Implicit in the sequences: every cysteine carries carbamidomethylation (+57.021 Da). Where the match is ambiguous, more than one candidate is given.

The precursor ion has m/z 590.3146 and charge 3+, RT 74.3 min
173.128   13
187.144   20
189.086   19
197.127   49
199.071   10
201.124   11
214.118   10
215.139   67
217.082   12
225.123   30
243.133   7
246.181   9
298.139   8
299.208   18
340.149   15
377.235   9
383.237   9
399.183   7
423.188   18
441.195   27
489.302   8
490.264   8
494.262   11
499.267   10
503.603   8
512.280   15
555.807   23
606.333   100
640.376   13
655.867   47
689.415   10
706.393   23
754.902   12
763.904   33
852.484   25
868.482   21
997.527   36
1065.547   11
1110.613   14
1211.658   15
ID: ELDTVTLEDIKEHVK (confident)
Chemical formula: C77H129N19O28; Calculated monoisotopic mass: 1767.9254 Da; Mass error: -2.0 ppm; Share of listed intensity explained: 75%; Bonds covered: 12 of 14; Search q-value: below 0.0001; Observed mass: 1767.922 Da; Residues whose order the peaks leave open: E1-L2, V14-K15
Fragment assignments: [(173.13, "int TV-CO"), (189.09, "int DT-CO"), (199.07, "int DT-H2O"), (201.12, "int TV"), (215.14, "a2"), (217.08, "int DT"), (225.12, "b2-H2O"), (243.13, "b2"), (246.18, "y2"), (340.15, "b3-H2O"), (377.24, "y6++"), (383.24, "y3"), (441.20, "b4-H2O"), (490.26, "y8-H2O++"), (499.27, "y8++"), (512.28, "y4"), (555.81, "y9++"), (606.33, "y10++"), (640.38, "y5"), (655.87, "y11++"), (706.39, "y12++"), (754.90, "y13-H2O++"), (763.90, "y13++"), (868.48, "y7"), (997.53, "y8"), (1110.61, "y9"), (1211.66, "y10")]
Another precursor seems to contribute: VGGIYTVLQTK [z=2] - b3 214.12, y4 489.30, y6 689.42, y7 852.48

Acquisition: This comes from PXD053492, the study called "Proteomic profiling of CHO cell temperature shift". Source organism: Cricetulus griseus. Recorded for this sample: strain: CHO-K1 (monoclonal antibody producing); material: cells; medium: SFM-II; treatment: 37 °C (no shift). The peptides come from proteins digested with trypsin. Spectra were recorded on Orbitrap Eclipse using HCD fragmentation.